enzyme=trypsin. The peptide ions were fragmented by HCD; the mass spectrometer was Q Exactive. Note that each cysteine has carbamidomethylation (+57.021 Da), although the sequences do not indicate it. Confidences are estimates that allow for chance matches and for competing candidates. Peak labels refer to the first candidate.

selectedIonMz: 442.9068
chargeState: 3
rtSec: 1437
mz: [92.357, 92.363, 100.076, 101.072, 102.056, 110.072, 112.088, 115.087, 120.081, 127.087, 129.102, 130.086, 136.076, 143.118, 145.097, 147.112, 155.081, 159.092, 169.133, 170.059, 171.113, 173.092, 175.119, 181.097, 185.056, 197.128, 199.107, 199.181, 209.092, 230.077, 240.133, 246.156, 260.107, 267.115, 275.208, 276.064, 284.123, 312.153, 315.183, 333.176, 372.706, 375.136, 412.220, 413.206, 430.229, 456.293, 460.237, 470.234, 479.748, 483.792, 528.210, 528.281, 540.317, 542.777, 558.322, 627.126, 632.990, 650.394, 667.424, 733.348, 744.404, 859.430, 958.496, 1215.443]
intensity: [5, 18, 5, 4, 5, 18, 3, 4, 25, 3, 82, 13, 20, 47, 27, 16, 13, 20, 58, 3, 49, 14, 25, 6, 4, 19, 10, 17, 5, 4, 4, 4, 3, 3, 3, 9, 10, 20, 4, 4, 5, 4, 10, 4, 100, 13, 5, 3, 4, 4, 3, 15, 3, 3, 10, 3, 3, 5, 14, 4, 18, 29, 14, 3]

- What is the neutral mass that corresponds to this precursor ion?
  Neutral mass: 1325.699 Da; formula: (m/z − 1.00728) × 3.

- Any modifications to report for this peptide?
  No, there is none to report.

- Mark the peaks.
  - 102.056: Imm-E
- 127.087: int PG-CO
- 129.102: y1-H2O
- 130.086: y1-NH3
- 143.118: a2
- 145.097: int AT-CO
- 147.112: y1
- 155.081: int PG
- 159.092: Imm-W
- 169.133: int PV-CO
- 171.113: b2
- 173.092: int AT
- 181.097: int TP-H2O
- 197.128: int PV
- 199.107: int TP
- 284.123: int PGE
- 312.153: int PVD
- 315.183: int WK
- 333.176: y3
- 372.706: y6 2+
- 412.220: y4-H2O
- 413.206: y4-NH3
- 430.229: y4
- 479.748: y8 2+
- 528.281: y9 2+
- 540.317: y5-H2O
- 558.322: y5
- 744.404: y6
- 859.430: y7
- 958.496: y8

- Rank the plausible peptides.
  VATPVDWKPGEK - 99%

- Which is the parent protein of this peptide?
  Peroxiredoxin-6 (LOC106584278, A0A1S3PAZ6), residues 209 to 220 (other genes whose proteins hold it: 1).

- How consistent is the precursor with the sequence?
  The error is +0.5 ppm, given a calculated m/z of 442.9066.